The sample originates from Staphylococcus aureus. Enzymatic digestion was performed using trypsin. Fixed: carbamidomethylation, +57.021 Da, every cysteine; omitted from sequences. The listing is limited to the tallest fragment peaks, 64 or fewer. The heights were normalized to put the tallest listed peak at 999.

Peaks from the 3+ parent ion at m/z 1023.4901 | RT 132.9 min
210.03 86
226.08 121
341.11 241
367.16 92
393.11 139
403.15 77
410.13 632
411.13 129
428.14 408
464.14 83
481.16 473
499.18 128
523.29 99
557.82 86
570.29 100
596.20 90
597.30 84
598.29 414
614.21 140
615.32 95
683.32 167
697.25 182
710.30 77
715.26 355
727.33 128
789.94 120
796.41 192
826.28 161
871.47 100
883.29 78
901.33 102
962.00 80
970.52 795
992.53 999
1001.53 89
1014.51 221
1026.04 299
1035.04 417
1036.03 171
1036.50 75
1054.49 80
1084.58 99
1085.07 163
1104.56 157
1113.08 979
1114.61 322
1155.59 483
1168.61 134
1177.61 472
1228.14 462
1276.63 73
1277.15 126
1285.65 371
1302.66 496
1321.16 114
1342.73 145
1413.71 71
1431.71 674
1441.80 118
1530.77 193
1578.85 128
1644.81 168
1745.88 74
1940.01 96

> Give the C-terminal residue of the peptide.
Lysine, written K.

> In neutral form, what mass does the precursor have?
First m/z − 1.00728, then × 3: 3067.448 Da.

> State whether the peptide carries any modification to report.
Yes. What should be reported: cyclisation to pyroglutamate on the N-terminus.

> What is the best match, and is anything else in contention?
(pyro)-QNDSADTEGVEPTYHVLDLQNVLREDK
Estimated confidence: 99%

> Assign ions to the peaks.
mz,ion
1001.53,y8
1114.61,y9
557.82,y9++
1342.73,y11
1441.80,y12
1578.85,y13
789.94,y13++
871.47,y14++
1940.01,y16
970.52,y16++
1035.04,y17++
1084.58,y18++
1113.08,y19++
1177.61,y20++
1228.14,y21++
1285.65,y22++
1321.16,y23++
226.08,b2
341.11,b3
428.14,b4
499.18,b5
614.21,b6
715.26,b7
901.33,b9
962.00,y16-NH3++
1026.04,y17-H2O++
1104.56,y19-NH3++
1168.61,y20-H2O++
1276.63,y22-H2O++
1277.15,y22-NH3++
410.13,b4-H2O
481.16,b5-H2O
596.20,b6-H2O
697.25,b7-H2O
826.28,b8-H2O
883.29,b9-H2O
403.15,int(DTEG)
1085.07,y18++ 13C
Probably mixed in: QATTNVEFYPVLCGTAFK, 2+, precursor 1023.50. Ions: y5 523.29, b6 615.32, y6 683.32, y7 796.41, y9 992.53, b9 1054.49, y10 1155.59, y11 1302.66, y12 1431.71, y13 1530.77, y14 1644.81